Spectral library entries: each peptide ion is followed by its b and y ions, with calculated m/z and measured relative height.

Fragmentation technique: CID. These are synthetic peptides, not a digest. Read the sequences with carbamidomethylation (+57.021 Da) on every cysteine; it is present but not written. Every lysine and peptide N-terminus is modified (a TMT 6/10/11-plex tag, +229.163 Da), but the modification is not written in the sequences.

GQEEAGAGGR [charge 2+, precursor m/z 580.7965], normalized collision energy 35
175.119	8	y1
232.140	2	y2
244.632	2	y6²⁺
287.192	6	b1
289.162	2	y3
360.199	2	y4
415.250	16	b2
417.220	10	y5
437.704	1	y9²⁺
488.258	100	y6
544.293	51	b3
617.300	46	y7
673.335	80	b4
744.373	27	b5
746.343	14	y8
801.394	30	b6
872.431	49	b7
874.401	10	y9
929.453	21	b8
986.474	34	b9

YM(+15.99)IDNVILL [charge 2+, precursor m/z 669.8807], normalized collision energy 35
245.186	28	y2
358.270	11	y3
981.491	56	b6
1094.575	100	b7

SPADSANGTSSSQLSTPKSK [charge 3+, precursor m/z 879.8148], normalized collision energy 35
317.202	14	b1
376.276	7	y1
459.313	17	y4²⁺
463.308	6	y2
485.292	10	b3
509.837	12	y5²⁺
553.353	18	y6²⁺
600.319	82	b4
609.895	17	y7²⁺
673.924	11	y8²⁺
687.351	9	b5
717.440	10	y9²⁺
758.388	22	b6
760.956	15	y10²⁺
804.472	17	y11²⁺
820.566	7	y3
854.996	12	y12²⁺
872.431	4	b7
883.507	10	y13²⁺
917.618	74	y4
929.453	5	b8
940.528	15	y14²⁺
976.047	4	y15²⁺
1018.666	22	y5
1019.563	100	y16²⁺
1030.500	8	b9
1077.076	2	y17²⁺
1088.068	4	b18²⁺
1105.698	34	y6
1117.532	5	b10
1131.584	5	b19²⁺
1161.121	43	y19²⁺
1204.564	15	b11
1218.782	14	y7
1291.596	2	b12
1346.841	2	y8
1419.655	3	b13
1433.873	2	y9
1532.739	2	b14
1607.937	2	y11
1720.819	2	b16
1766.006	1	y13

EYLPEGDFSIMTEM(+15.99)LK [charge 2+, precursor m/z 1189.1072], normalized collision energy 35
359.213	9	b1
376.276	17	y1
489.360	13	y2
522.276	25	b2
635.360	100	b3
636.395	17	y3
732.413	7	b4
765.438	7	y4
861.456	27	b5
866.485	8	y5
918.477	15	b6
997.526	6	y6
1010.004	2	y15²⁺
1033.504	55	b7
1110.610	5	y7
1180.572	4	b8
1267.604	3	b9
1344.710	43	y9
1380.688	21	b10
1459.737	2	y10
1511.729	13	b11
1516.759	32	y11
1612.777	3	b12
1645.802	7	y12
1741.819	13	b13
1742.854	76	y13
1855.938	4	y14
1888.855	6	b14

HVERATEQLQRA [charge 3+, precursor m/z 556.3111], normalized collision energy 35
246.156	5	y2
298.174	5	b3²⁺
367.229	21	b1
372.704	3	y6²⁺
374.215	8	y3
376.224	15	b4²⁺
411.743	3	b5²⁺
423.227	5	y7²⁺
458.746	5	y8²⁺
462.267	10	b6²⁺
466.298	13	b2
487.299	15	y4
526.788	100	b7²⁺
536.797	44	y9²⁺
590.817	38	b8²⁺
595.340	18	b3
601.318	5	y10²⁺
615.357	26	y5
647.359	31	b9²⁺
650.852	26	y11²⁺
711.389	23	b10²⁺
744.400	8	y6
845.448	8	y7
916.485	10	y8

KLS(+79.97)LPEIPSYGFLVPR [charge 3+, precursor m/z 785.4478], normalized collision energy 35
242.666	1	y4²⁺
272.172	4	y2
294.218	4	b1²⁺
350.760	6	b2²⁺
371.240	2	y3
434.259	3	b3²⁺
484.324	3	y4
490.801	7	b4²⁺
518.285	16	y9²⁺
539.327	2	b5²⁺
574.827	7	y10²⁺
587.428	17	b1
603.849	28	b6²⁺
631.393	5	y5
639.348	3	y11²⁺
660.391	51	b7²⁺
687.874	7	y12²⁺
688.414	19	y6
700.512	9	b2
708.917	5	b8²⁺
744.417	18	y13²⁺
833.965	2	b10²⁺
851.477	7	y7
862.475	5	b11²⁺
884.458	3	y15²⁺
936.010	7	b12²⁺
938.509	9	y8
980.595	2	b4
992.552	5	b13²⁺
1035.562	100	y9
1042.086	13	b14²⁺
1090.612	2	b15²⁺
1148.646	12	y10
1277.689	3	y11
1319.774	2	b7
1374.742	32	y12
1487.826	7	y13

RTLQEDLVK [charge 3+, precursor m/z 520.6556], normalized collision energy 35
244.163	2	b2²⁺
300.705	2	b3²⁺
364.734	7	b4²⁺
376.276	32	y1
429.256	14	b5²⁺
475.344	32	y2
486.769	100	b6²⁺
487.319	57	b2
543.311	12	b7²⁺
587.848	2	y8²⁺
588.428	48	y3
592.845	7	b8²⁺
600.403	2	b3
703.455	32	y4
728.462	1	b4
832.498	3	y5
857.504	1	b5
972.531	4	b6
1085.615	2	b7
1184.684	2	b8

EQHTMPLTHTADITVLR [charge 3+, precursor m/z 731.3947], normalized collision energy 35
288.203	10	y2
301.205	2	y5²⁺
312.669	7	b3²⁺
358.719	2	y6²⁺
359.213	12	b1
363.193	17	b4²⁺
428.713	16	b5²⁺
477.239	8	b6²⁺
487.271	14	b2
488.319	11	y4
513.291	18	y9²⁺
533.781	16	b7²⁺
563.814	7	y10²⁺
584.305	10	b8²⁺
601.403	50	y5
624.330	15	b3
652.835	13	b9²⁺
668.883	100	y12²⁺
703.358	22	b10²⁺
716.430	39	y6
725.378	13	b4
784.927	6	y14²⁺
787.467	64	y7
796.390	44	b12²⁺
852.932	5	b13²⁺
853.456	6	y15²⁺
856.418	87	b5
888.515	53	y8
903.456	2	b14²⁺
952.991	5	b15²⁺
953.471	2	b6
1009.533	14	b16²⁺
1025.574	31	y9
1066.555	17	b7
1126.621	14	y10
1167.603	8	b8
1239.706	4	y11
1304.662	6	b9
1336.758	14	y12
1467.799	1	y13

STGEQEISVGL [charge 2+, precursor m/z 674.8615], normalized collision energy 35
288.192	8	y3
375.224	33	y4
488.308	100	y5
604.314	8	b4
617.350	8	y6
732.373	8	b5
861.415	33	b6
974.499	83	b7
1061.531	33	b8